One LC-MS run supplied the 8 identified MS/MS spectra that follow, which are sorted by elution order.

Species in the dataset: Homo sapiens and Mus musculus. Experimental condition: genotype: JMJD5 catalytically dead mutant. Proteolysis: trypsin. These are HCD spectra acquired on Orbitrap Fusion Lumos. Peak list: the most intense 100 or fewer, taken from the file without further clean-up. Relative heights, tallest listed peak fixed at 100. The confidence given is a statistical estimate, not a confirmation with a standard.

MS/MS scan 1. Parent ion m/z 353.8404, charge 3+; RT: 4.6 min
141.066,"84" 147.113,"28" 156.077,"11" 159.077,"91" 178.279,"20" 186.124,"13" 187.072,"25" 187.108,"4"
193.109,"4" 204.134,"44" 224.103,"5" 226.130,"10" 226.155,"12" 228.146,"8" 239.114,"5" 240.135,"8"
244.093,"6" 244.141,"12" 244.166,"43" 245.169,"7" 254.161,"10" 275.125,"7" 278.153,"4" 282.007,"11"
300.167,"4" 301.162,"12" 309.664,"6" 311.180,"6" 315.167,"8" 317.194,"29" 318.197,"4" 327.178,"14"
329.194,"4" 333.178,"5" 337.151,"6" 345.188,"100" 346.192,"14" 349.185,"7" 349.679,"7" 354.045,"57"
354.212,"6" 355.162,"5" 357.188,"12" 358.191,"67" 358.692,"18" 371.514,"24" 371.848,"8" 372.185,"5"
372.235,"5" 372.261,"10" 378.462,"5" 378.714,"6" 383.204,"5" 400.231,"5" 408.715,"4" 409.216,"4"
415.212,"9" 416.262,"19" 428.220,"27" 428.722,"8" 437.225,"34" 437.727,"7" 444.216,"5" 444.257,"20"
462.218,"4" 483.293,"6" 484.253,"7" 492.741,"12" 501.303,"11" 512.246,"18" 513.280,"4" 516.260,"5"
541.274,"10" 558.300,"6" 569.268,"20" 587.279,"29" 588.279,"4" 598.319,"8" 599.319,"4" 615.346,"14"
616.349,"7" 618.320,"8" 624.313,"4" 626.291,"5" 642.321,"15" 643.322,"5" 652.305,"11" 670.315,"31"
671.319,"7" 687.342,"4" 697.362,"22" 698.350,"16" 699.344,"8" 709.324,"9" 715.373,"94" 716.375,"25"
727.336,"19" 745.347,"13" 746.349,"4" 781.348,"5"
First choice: GEGTPREEGK
Posterior probability: 99%
Modified residues: none
What each peak is: y6 (715.373) | a2 (159.077) | y6^2 (358.191) | y2 (204.134) | y8^2 (437.225) | y1 (147.113) | y8-18^2 (428.220) | y6 iso1 (716.375) | b2 (187.072) | y6-18 (697.362) | internal PREEG (569.268) | b7 (727.336) | y6^2 iso1 (358.692) | internal PREE (512.246) | y6-17 (698.350) | y2-18 (186.124) | y9-18^2 (492.741) | internal PR (254.161) | b7-18 (709.324) | y3-18 (315.167) | a7 (699.344) | y5 (618.320) | y8-18^2 iso1 (428.722) | y6-18^2 (349.185) | y6-17^2 (349.679) | internal TPRE (484.253) | y8^2 iso1 (437.727) | y5^2 (309.664) | b3 (244.093) | y3 (333.178) | internal PRE (383.204) | y7^2 (408.715) | y7^2 iso1 (409.216) | y2-17 (187.108) | y4 (462.218)
Likely interfering peptide: RSTVNEKPK, 3+, precursor 353.54. Ions: b2 (244.141) | y2 (244.166) | b3 (345.188) | y3 (372.261) | b4 (444.257) | y4 (501.303) | b5 (558.300) | y5 (615.346) | b6 (687.342)

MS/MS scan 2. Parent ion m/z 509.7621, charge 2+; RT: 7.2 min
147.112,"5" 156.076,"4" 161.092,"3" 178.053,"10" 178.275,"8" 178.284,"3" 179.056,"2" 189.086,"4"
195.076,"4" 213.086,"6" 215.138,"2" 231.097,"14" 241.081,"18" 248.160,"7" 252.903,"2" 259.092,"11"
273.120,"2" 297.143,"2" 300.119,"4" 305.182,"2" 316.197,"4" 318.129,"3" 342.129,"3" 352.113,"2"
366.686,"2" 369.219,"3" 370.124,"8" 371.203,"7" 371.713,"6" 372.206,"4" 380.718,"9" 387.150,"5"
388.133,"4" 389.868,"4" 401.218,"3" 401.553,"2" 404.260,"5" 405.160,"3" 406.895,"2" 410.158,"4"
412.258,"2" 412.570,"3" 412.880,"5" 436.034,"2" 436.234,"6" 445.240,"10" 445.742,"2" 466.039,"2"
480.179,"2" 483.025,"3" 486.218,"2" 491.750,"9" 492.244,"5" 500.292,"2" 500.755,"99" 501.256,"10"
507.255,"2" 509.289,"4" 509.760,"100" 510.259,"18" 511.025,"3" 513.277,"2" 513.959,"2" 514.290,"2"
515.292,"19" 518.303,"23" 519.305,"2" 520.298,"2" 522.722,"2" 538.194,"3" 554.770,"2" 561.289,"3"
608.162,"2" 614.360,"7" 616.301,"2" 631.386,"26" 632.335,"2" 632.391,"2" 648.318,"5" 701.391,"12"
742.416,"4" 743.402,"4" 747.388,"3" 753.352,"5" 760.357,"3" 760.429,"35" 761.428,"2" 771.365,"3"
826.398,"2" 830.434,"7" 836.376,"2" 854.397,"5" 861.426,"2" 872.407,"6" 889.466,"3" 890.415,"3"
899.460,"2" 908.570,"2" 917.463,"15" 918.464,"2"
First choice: EEELNRTK
Posterior probability: 99%
Modified residues: none
What each peak is: parent^2 (509.760) | parent-18^2 (500.755) | y6 (760.429) | y5 (631.386) | y4 (518.303) | b2-18 (241.081) | parent^2 iso1 (510.259) | a2 (231.097) | b2 (259.092) | y7^2 (445.240) | parent-18^2 iso1 (501.256) | y6^2 (380.718) | b3-18 (370.124) | y5-17 (614.360) | y2 (248.160) | y7-18^2 (436.234) | b7 (872.407) | y6-18^2 (371.713) | y3 (404.260) | y1 (147.112) | b6-18 (753.352) | b7-18 (854.397) | y6-18 (742.416) | b3 (388.133) | y5^2 (316.197) | y6-17 (743.402) | b6 (771.365) | y7 (889.466) | y7^2 iso1 (445.742) | y4 iso1 (519.305) | internal EELN (486.218) | internal ELNR (513.277) | y6 iso1 (761.428) | y4-18 (500.292) | y5 iso1 (632.391)

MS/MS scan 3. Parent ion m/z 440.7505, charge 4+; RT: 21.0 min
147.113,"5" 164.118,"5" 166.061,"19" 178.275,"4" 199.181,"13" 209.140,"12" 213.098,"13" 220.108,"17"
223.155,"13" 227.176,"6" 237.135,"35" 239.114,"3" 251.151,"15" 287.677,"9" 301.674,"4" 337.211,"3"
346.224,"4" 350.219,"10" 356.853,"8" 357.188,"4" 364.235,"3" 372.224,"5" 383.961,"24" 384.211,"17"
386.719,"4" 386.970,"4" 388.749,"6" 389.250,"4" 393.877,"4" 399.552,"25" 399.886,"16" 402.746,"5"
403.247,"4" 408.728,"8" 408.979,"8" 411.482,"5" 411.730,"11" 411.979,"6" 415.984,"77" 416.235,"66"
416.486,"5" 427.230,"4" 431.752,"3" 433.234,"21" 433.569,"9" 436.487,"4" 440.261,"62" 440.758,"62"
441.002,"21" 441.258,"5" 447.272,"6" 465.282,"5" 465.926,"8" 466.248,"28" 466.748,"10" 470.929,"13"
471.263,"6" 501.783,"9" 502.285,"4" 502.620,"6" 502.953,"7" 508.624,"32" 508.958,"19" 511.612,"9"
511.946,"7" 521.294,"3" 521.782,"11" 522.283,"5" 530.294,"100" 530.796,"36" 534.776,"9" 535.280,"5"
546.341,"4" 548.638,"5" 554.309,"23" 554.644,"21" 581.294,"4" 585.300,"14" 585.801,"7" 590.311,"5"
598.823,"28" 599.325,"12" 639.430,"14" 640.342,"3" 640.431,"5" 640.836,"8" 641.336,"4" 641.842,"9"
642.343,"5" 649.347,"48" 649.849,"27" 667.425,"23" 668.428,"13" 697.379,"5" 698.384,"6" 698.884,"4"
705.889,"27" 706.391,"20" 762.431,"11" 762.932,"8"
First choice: VHLLTHGGGQGRRPFK
Posterior probability: 99%
Modified residues: none
What each peak is: y10^2 (530.294) | y15^4 (415.984) | y15^4 iso1 (416.235) | y12^2 (649.347) | y10^2 iso1 (530.796) | b2 (237.135) | y14^3 (508.624) | y11^2 (598.823) | y12^2 iso1 (649.849) | y13^2 (705.889) | y11^3 (399.552) | y15^3 (554.309) | y15^3 iso1 (554.644) | y12^3 (433.234) | y13^2 iso1 (706.391) | y14^3 iso1 (508.958) | y11^3 iso1 (399.886) | internal HL (251.151) | internal LL-28 (199.181) | y13^3 (470.929) | internal HL-28 (223.155) | y11^2 iso1 (599.325) | a2 (209.140) | y10-17^2 (521.782) | y14^2 (762.431) | b3 (350.219) | y9^2 (501.783) | y12^3 iso1 (433.569) | y14^2 iso1 (762.932) | y12-17^2 (640.836) | y13^3 iso1 (471.263) | internal LL (227.176) | y10-17^2 iso1 (522.283) | y11-17^2 (590.311) | y13-17^2 (697.379) | y1 (147.113) | y15^4 iso2 (416.486) | internal HLLT (465.282) | y12-17^2 iso1 (641.336) | b5-18 (546.341) | y9^2 iso1 (502.285) | y12-18^2 (640.342) | internal TH (239.114) | internal HLL (364.235)

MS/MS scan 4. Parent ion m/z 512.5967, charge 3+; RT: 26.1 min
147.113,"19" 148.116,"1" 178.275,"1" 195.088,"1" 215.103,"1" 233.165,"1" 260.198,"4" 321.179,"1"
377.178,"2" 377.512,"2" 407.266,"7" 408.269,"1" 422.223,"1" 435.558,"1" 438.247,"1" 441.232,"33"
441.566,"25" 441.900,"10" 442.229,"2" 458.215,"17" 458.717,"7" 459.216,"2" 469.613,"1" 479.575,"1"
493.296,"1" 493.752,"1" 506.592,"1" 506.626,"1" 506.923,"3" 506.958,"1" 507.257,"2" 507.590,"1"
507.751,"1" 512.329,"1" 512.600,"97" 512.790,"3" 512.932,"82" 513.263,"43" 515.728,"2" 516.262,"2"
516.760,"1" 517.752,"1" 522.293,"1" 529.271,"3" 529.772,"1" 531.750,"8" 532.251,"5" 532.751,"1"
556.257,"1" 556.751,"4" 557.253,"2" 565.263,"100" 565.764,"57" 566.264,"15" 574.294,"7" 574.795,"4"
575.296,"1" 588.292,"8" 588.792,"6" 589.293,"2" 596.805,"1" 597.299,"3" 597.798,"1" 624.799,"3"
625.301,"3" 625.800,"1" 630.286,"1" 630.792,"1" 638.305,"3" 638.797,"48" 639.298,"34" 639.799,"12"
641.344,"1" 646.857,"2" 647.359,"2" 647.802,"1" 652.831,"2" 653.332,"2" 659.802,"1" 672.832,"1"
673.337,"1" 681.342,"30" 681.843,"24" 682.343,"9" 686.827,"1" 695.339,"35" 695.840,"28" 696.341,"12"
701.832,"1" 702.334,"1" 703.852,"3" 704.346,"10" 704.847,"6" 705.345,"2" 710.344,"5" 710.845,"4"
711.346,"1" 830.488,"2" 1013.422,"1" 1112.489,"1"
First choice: VDNRRQNMDFLK
Posterior probability: 90%
Modified residues: none
What each peak is: b9^2 (565.263) | parent^3 (512.600) | parent^3 iso1 (512.932) | b9^2 iso1 (565.764) | b10^2 (638.797) | parent^3 iso2 (513.263) | b11^2 (695.339) | b10^2 iso1 (639.298) | y10^3 (441.232) | b11^2 iso1 (695.840) | y10^3 iso1 (441.566) | y1 (147.113) | b9^2 iso2 (566.264) | b11^2 iso2 (696.341) | b10^2 iso2 (639.799) | y10^3 iso2 (441.900) | y3 (407.266) | y11-17^2 (710.344) | b9-17^2 (556.751) | y2 (260.198) | y11-17^2 iso1 (710.845) | parent-17^3 (506.923) | y5 (653.332) | y10-17^2 (652.831) | parent-17^3 iso1 (507.257) | b9-17^2 iso1 (557.253) | b9-17 (1112.489) | y3 iso1 (408.269) | y11-17^2 iso2 (711.346) | parent-17^3 iso2 (507.590) | y11^3 (479.575) | b10-17^2 (630.286) | b10-17^2 iso1 (630.792) | b11-17^2 (686.827) | b5 (641.344) | b9-18^2 (556.257) | b2 (215.103) | y1 iso1 (148.116) | b5^2 (321.179) | b8^2 (507.751) | parent-18^3 (506.592) | y4 (522.293)

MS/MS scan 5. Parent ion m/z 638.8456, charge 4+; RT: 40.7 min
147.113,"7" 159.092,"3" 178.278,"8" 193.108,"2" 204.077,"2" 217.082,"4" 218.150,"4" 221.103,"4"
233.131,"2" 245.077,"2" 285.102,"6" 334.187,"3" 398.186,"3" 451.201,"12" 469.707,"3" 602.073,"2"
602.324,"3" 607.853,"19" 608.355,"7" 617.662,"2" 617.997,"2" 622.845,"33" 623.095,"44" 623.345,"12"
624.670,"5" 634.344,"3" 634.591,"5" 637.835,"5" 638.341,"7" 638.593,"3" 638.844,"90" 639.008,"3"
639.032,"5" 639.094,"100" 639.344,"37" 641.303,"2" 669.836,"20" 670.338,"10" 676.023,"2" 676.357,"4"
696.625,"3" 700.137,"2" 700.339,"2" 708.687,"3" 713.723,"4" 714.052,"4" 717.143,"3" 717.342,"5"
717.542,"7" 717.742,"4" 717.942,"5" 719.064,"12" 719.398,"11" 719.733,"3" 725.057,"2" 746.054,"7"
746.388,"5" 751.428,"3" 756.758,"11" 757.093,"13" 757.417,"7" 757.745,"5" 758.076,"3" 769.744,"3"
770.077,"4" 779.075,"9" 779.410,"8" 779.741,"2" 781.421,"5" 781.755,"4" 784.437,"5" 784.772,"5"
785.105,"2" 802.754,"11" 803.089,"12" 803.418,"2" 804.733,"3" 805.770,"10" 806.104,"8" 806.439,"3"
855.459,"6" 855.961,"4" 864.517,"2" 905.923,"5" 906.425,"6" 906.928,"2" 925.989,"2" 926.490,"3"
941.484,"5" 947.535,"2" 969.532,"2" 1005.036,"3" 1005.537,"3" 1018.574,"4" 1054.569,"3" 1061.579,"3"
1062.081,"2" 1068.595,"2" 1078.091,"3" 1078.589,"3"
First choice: HM(ox)LPTVLRMAGDPVANVRFNVAK
Posterior probability: 98%
Modified residues: oxidation on M2
What each peak is: parent^4 iso1 (639.094) | parent^4 (638.844) | parent-64^4 iso1 (623.095) | parent^4 iso2 (639.344) | parent-64^4 (622.845) | b12^2 (669.836) | y11^2 (607.853) | y21^3 iso1 (757.093) | parent-64^4 iso2 (623.345) | b22^3 iso1 (803.089) | y20^3 (719.064) | y21^3 (756.758) | y20^3 iso1 (719.398) | b22^3 (802.754) | b12^2 iso1 (670.338) | y22^3 (805.770) | b21^3 (779.075) | y22^3 iso1 (806.104) | b21^3 iso1 (779.410) | y1 (147.113) | y11^2 iso1 (608.355) | b20^3 (746.054) | b2 (285.102) | b20^3 iso1 (746.388) | parent-17^4 (634.591) | y9 (1018.574) | b2-64 (221.103) | y2 (218.150) | y20^2 (1078.091) | b3 (398.186) | y22^3 iso2 (806.439) | y20^3 iso2 (719.733) | y20^2 iso1 (1078.589) | parent-18^4 (634.344) | b3-64 (334.187) | y8 (947.535) | b22^3 iso2 (803.418) | b21^3 iso2 (779.741)

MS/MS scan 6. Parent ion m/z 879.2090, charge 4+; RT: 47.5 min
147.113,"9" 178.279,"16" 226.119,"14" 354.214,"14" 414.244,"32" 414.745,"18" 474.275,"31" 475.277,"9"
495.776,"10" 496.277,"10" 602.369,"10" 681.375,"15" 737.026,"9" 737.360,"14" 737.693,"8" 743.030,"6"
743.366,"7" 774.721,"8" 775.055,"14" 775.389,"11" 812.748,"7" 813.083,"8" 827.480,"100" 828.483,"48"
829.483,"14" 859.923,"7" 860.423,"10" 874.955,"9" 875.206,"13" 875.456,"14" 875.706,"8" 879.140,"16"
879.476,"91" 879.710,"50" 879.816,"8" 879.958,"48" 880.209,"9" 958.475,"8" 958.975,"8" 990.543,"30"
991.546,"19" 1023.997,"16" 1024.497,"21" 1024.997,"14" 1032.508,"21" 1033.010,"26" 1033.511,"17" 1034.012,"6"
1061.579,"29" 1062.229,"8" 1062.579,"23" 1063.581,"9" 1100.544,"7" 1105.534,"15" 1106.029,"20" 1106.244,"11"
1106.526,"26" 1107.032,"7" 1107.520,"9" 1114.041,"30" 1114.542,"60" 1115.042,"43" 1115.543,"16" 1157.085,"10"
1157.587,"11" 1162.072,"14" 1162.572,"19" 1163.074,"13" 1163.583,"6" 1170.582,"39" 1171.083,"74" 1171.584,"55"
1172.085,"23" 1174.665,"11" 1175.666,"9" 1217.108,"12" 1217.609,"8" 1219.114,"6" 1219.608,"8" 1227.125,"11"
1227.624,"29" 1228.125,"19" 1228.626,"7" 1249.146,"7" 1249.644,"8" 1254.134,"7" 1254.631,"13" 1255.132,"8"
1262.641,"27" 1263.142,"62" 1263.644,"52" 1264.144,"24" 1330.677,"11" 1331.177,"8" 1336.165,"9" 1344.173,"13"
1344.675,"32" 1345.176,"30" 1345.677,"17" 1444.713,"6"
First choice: QAMGTIGYNQRNRIDTLMYLLAYPQKPMVK
Posterior probability: 90%
Modified residues: none
What each peak is: y7 (827.480) | b20^2 iso1 (1171.083) | b22^2 iso1 (1263.142) | b19^2 iso1 (1114.542) | b20^2 iso2 (1171.584) | b22^2 iso2 (1263.644) | y7 iso1 (828.483) | b19^2 iso2 (1115.042) | b20^2 (1170.582) | y7^2 (414.244) | b23^2 iso1 (1344.675) | y4 (474.275) | y8 (990.543) | b19^2 (1114.041) | b23^2 iso2 (1345.176) | y9 (1061.579) | b21^2 iso1 (1227.624) | b22^2 (1262.641) | b18^2 iso1 (1033.010) | b19-17^2 iso2 (1106.526) | b22^2 iso3 (1264.144) | b20^2 iso3 (1172.085) | y9 iso1 (1062.579) | b18-17^2 iso1 (1024.497) | b18^2 (1032.508) | b19-17^2 iso1 (1106.029) | y8 iso1 (991.546) | b21^2 iso2 (1228.125) | b20-17^2 iso1 (1162.572) | y7^2 iso1 (414.745) | b18^2 iso2 (1033.511) | b23^2 iso3 (1345.677) | b18-17^2 (1023.997) | b19^2 iso3 (1115.543) | b19-17^2 (1105.534) | internal PQKPMV (681.375) | y7 iso2 (829.483) | b18-17^2 iso2 (1024.997) | internal PQK (354.214) | internal PQ (226.119) | b20-17^2 (1162.072) | parent-17^4 iso2 (875.456) | b13-17^2 (737.360) | parent-17^4 iso1 (875.206) | b23^2 (1344.173) | b20-17^2 iso2 (1163.074) | b22-17^2 iso1 (1254.631) | y10 (1174.665) | b21^2 (1227.125) | y8^2 (495.776) | y5 (602.369) | b15^2 iso1 (860.423) | y8^2 iso1 (496.277) | y10 iso1 (1175.666) | y1 (147.113) | y4 iso1 (475.277) | parent-17^4 (874.955) | y9 iso2 (1063.581) | b17-17^2 (958.475) | b22-17^2 iso2 (1255.132) | parent-17^4 iso3 (875.706) | b17-17^2 iso1 (958.975) | b15^2 (859.923) | b19^3 iso1 (743.366) | b21^2 iso3 (1228.626) | b22-17^2 (1254.134) | b19-17^2 iso3 (1107.032) | b20-17^2 iso3 (1163.583) | b18^2 iso3 (1034.012) | b19^3 (743.030)

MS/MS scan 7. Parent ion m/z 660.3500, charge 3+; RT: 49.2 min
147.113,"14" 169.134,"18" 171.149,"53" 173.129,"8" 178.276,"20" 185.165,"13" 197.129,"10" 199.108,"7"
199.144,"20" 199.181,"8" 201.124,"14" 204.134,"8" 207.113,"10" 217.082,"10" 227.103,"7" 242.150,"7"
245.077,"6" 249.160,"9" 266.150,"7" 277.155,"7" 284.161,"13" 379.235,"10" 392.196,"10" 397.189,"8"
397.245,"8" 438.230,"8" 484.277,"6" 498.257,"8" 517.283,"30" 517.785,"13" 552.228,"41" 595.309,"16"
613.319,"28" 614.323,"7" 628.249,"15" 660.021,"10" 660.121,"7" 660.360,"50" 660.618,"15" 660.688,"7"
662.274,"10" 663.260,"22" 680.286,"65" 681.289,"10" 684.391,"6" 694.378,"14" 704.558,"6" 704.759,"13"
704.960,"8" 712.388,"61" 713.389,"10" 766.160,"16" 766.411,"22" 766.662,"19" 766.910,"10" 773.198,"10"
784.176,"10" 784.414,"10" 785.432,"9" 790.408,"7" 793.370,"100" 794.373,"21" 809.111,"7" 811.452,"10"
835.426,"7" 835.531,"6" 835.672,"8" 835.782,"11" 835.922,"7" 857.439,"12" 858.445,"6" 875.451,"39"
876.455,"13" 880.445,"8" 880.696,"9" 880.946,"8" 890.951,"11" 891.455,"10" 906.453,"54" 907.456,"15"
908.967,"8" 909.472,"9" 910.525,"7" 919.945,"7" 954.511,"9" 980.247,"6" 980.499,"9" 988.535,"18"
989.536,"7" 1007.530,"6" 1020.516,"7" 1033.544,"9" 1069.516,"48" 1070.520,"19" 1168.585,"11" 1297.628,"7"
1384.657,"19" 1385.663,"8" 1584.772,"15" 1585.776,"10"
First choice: VVPVSLSEVYLLQC(cam)NMK
Posterior probability: 99%
Modified residues: carbamidomethylation on C14
What each peak is: y6 (793.370) | y5 (680.286) | y7 (906.453) | a2 (171.149) | y8 (1069.516) | y4 (552.228) | internal PVSLSE (613.319) | y5-17 (663.260) | y6 iso1 (794.373) | b2 (199.144) | y8 iso1 (1070.520) | y11 (1384.657) | y13 (1584.772) | y7 iso1 (907.456) | y1 (147.113) | internal PVS (284.161) | y9 (1168.585) | y15^2 (890.951) | y5 iso1 (681.289) | y15^2 iso1 (891.455) | b8 (811.452) | y13 iso1 (1585.776) | y3 (392.196) | y6^2 (397.189) | y11 iso1 (1385.663) | internal PVSL (397.245) | y10 (1297.628) | internal PVS-18 (266.150) | b9 (910.525) | internal PVSLSE iso1 (614.323) | internal PVSLS (484.277)

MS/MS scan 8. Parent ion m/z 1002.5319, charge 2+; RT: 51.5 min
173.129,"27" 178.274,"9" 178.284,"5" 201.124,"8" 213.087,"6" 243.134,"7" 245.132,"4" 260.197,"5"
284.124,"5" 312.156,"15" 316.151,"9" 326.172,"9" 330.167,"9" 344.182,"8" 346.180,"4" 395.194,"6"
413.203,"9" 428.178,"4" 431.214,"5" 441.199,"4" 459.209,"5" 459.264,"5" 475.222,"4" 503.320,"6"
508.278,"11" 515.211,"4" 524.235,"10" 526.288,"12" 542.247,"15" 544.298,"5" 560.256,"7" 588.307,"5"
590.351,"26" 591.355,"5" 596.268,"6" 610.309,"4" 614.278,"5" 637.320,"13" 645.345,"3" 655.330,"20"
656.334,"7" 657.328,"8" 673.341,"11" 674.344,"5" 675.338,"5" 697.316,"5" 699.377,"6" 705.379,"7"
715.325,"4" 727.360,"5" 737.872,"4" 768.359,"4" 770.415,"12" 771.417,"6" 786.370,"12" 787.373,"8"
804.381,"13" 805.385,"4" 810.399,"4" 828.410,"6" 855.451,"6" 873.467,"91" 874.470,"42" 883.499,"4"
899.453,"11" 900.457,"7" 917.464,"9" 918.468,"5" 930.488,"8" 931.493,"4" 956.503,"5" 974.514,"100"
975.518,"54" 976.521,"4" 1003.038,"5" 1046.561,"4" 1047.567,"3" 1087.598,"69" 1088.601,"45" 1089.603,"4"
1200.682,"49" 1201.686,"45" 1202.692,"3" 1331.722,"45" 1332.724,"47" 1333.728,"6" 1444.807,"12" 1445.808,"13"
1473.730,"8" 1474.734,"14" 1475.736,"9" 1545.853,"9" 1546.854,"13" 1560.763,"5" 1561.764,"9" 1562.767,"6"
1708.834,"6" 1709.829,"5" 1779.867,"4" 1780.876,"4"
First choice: ESLETLMLITPADSGSVLK
Posterior probability: 99%
Modified residues: none
What each peak is: y10 (974.514) | y9 (873.467) | y11 (1087.598) | y10 iso1 (975.518) | y12 (1200.682) | y13 iso1 (1332.724) | y12 iso1 (1201.686) | y13 (1331.722) | y11 iso1 (1088.601) | y9 iso1 (874.470) | internal SL-28 (173.129) | y6 (590.351) | b6-18 (655.330) | b5-18 (542.247) | b3-18 (312.156) | y14 iso1 (1445.808) | b7 (804.381) | y15 iso1 (1546.854) | y14 (1444.807) | b7-18 (786.370) | b6 (673.341) | b8-18 (899.453) | b3 (330.167) | internal LET-18 (326.172) | b8 (917.464) | y15 (1545.853) | internal SL (201.124) | internal LET (344.182) | b7-18 iso1 (787.373) | y7 (705.379) | internal LE (243.134) | b5 (560.256) | b8-18 iso1 (900.457) | b6-18 iso1 (656.334) | y9-18 (855.451) | y5 (503.320) | y13 iso2 (1333.728) | b8 iso1 (918.468) | a4 (431.214) | y10-18 (956.503) | y11^2 (544.298) | b4 (459.209) | internal PAD (284.124) | y6 iso1 (591.355) | y2 (260.197) | b6 iso1 (674.344) | internal TLML (459.264) | b7 iso1 (805.385) | internal PADSGS (515.211) | y10 iso2 (976.521) | y11 iso2 (1089.603) | internal TLM (346.180) | internal LM (245.132) | internal ETLM (475.222) | b4-18 (441.199) | internal PADSG (428.178) | y12 iso2 (1202.692) | a6 (645.345)